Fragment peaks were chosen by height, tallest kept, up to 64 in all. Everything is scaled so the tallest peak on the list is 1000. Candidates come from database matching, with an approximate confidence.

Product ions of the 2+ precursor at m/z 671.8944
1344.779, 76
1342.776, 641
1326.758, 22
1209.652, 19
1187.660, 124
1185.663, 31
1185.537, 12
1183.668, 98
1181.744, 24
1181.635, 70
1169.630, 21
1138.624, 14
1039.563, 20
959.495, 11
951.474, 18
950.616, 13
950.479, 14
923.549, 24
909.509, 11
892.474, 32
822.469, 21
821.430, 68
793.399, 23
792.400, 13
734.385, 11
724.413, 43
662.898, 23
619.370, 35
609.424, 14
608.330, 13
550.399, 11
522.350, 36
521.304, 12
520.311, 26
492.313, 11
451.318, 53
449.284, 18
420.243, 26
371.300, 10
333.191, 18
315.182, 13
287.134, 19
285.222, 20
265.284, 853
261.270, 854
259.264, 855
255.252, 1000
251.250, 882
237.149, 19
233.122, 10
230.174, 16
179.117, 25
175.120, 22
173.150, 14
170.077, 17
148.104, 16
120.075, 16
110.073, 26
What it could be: {"(+304.21)-SGAVSDAK(+304.21)": "90%"}
Modified residues: a TMTpro tag on the N-terminus and a TMTpro tag on K8; Chemical formula: C45[13C]14H101N11[15N]4O19; Monoisotopic mass: 1341.7749 Da; Error: -0.5 ppm; Explained intensity: 14%; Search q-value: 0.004; Observed mass: 1341.774 Da
Identified fragments: 1342.776: p | 821.430: b6 | 451.318: y1 | 724.413: y4 | 522.350: y2 | 619.370: b4 | 892.474: b7 | 492.313: a3

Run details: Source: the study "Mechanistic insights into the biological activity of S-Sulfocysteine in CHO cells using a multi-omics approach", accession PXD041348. This one is from Cricetulus griseus. The sample: run type: fraction series; strain: CHO-K1 GS; material: cells; extract: tryptic peptides, high pH reversed-phase fraction; fraction: fraction 2. Protease used: trypsin. The data come from timsTOF Pro.